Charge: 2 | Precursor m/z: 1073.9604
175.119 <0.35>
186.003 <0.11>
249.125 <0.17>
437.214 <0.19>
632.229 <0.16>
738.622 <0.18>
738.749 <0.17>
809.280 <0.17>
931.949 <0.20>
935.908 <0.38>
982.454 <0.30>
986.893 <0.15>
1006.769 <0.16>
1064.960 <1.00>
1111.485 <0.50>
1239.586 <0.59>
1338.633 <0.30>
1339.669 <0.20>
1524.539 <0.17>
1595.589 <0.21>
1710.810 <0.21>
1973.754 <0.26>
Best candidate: EFC[+57.0215]ENEVKEQC[+57.0215]KEFDR (90%)
Modified residues: carbamidomethylation on C3 and carbamidomethylation on C11 | Chemical formula: C89H135N25O33S2 | Monoisotopic mass: 2145.9096 Da | Precursor error: -1.5 ppm | Bonds covered: 7 of 15 | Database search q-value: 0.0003 | Protein match: Acyl-CoA dehydrogenase, C-terminal domain protein (ANACAC_01346, B0MCQ4) | Observed mass: 2145.906 Da | Order not shown by the fragments: E1-F2, C3-E6, Q10-E13, F14-D15
Annotated peaks: 1064.960 [precursor-H2O++], 1239.586 [y9], 1111.485 [y8], 935.908 [y14++], 175.119 [y1], 1338.633 [y10], 982.454 [y7], 437.214 [y3], 809.280 [b6], 249.125 [a2], 986.893 [b15++]

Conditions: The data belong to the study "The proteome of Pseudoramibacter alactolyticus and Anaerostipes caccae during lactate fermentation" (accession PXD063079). Species listed for the study: Anaerostipes caccae and Pseudoramibacter alactolyticus. Mid-exponential cell pellets lysed by bead beating in deoxycholate/B-PER, TCA precipitation, reduction/alkylation, trypsin digestion, C18 tip cleanup; label-free nanoLC-MS/MS on Q Exactive, C18, positive mode, Top10 DDA. Recorded for this sample: material: cells; time: mid-exponential phase. Digestion: trypsin. Mass spectrometer: Q Exactive. Fragmentation method: HCD.